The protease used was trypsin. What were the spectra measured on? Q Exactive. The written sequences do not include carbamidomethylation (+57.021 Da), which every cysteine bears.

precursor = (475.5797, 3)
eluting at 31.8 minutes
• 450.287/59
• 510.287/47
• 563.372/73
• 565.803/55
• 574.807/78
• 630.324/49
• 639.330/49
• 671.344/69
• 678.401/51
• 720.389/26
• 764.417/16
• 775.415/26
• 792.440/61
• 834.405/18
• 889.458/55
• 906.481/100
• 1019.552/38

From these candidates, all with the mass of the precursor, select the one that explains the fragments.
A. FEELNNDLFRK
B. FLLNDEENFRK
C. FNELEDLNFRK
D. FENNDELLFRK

Option A.

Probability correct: 99%
Annotated peaks: {"450.287": "y3", "510.287": "y8(2+)", "563.372": "y4", "565.803": "y9-18(2+)", "574.807": "y9(2+)", "630.324": "y10-18(2+)", "639.330": "y10(2+)", "678.401": "y5", "775.415": "y6-17", "792.440": "y6", "889.458": "y7-17", "906.481": "y7", "1019.552": "y8"}